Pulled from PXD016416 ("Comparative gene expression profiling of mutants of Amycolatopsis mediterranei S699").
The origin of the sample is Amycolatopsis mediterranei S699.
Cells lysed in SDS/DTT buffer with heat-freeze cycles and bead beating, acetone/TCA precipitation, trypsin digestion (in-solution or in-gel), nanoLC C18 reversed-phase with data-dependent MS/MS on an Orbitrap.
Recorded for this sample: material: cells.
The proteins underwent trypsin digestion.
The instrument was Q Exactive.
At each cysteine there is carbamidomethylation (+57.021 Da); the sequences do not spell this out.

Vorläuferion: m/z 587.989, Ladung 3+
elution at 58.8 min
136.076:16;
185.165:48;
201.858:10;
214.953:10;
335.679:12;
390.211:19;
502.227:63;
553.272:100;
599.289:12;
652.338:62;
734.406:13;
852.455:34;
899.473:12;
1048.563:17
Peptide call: LVPGFEAPVSLVYSQR
Certainty: highly likely
Formula: C82H128N20O23 | Calculated mass: 1760.9461 Da | Intensity explained: 84% | Bonds covered: 5 of 15 | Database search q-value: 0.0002 | From protein: Glutamine synthetase (RAM_06235, A0A9R0NSC7) | Protein positions: 326-341 | Neutral mass: 1760.945 Da | Residues whose order the peaks leave open: L1-A7, P8-V9, S10-L11, S14-R16
Ion assignments: [(390.211, "y3"), (553.272, "y4"), (652.338, "y5"), (852.455, "y7"), (1048.563, "y9"), (185.165, "a2"), (502.227, "internal PGFEA"), (136.076, "Imm-Y")]